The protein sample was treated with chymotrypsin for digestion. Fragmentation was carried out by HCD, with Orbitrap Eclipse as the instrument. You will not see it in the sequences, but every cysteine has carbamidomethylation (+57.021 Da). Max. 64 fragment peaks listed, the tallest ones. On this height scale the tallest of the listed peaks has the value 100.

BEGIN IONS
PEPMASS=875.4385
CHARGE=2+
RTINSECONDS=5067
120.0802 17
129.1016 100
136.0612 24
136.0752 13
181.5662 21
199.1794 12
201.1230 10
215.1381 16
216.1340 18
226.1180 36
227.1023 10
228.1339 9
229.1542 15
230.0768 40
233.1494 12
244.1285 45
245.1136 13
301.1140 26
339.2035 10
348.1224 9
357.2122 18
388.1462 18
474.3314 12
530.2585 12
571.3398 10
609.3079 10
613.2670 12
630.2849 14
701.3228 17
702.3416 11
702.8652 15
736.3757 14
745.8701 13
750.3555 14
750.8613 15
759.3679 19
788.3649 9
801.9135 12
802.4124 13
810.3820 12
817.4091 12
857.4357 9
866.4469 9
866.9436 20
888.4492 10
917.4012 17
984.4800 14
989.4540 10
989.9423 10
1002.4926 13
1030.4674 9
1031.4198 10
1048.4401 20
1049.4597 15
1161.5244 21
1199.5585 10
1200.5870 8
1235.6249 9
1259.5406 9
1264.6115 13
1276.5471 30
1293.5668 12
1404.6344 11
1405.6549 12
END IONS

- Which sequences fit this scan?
  DNASKNASEMIDKLTL (0.99)

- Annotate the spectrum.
  b2 (230.0768) | b12 (1276.5471) | b3 (301.1140) | b11 (1161.5244) | b10 (1048.4401) | b14^2+ (759.3679) | internal IDK (357.2122) | b4 (388.1462) | b7 (701.3228) | b9 (917.4012) | y2-18 (215.1381) | b14-17^2+ (750.8613) | b6 (630.2849) | b14-18^2+ (750.3555) | y4 (474.3314) | b6-17 (613.2670) | y2 (233.1494) | b13 (1404.6344) | b10-17 (1031.4198) | y5-18 (571.3398) | y11-17^2+ (609.3079) | b8 (788.3649) | internal SEM (348.1224)

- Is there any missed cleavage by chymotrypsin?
  The peptide has 1, after L14.

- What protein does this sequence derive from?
  ATP synthase F(1) complex subunit gamma, mitochondrial (ATP5F1C, P36542), residues 258 to 273.